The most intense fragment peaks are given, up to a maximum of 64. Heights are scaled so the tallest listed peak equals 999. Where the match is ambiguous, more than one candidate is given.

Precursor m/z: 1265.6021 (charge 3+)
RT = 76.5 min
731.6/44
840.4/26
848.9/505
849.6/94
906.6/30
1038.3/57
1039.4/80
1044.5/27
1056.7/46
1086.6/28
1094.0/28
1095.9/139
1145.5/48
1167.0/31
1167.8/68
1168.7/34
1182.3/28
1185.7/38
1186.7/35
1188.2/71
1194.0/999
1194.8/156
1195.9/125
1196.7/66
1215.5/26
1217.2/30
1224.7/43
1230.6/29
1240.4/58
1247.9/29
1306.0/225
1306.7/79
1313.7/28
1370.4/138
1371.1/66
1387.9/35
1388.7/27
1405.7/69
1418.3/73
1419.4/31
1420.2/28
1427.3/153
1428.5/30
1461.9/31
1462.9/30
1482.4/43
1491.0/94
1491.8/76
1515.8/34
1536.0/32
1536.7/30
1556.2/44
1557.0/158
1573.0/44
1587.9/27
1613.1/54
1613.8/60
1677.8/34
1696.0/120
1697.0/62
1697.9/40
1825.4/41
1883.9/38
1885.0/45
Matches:
1. SEPQELMQLEGYTVDYTDPHPGLQGGQVFFNAVK: 90%
Calculated monoisotopic mass: 3793.7934 Da | Error: -2.3 ppm | Intensity explained: 55% | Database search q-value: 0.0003 | Species: Mus musculus | Neutral mass: 3793.784 Da
Explained peaks: y(32)+++ (1194.0) | y(16)++ (848.9) | y(24)++ (1306.0) | y(20)++ (1095.9) | y(25)++ (1370.4) | y(16) (1696.0) | y(27)++ (1491.0) | b(9)-NH3 (1039.4) | b(12) (1405.7) | y(16) isotope (1697.0) | y(29)++ (1613.1) | b(9) (1056.7) | b(16) isotope (1885.0) | b(11)-H2O (1224.7) | b(10) (1185.7) | b(16) (1883.9) | b(10) isotope (1186.7) | b(28)++ (1536.0) | y(14) (1461.9) | y(14) isotope (1462.9)

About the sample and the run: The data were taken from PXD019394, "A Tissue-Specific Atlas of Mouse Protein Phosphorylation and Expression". The biological material was derived from Mus musculus. Sample conditions: run type: fraction series; material: brain; extract: whole proteome, in-gel tryptic digest; fraction: 4. The digestion used trypsin. Fragmentation: CID; instrument: LTQ Orbitrap. Fragment masses are of low resolution, good to about 0.5 m/z.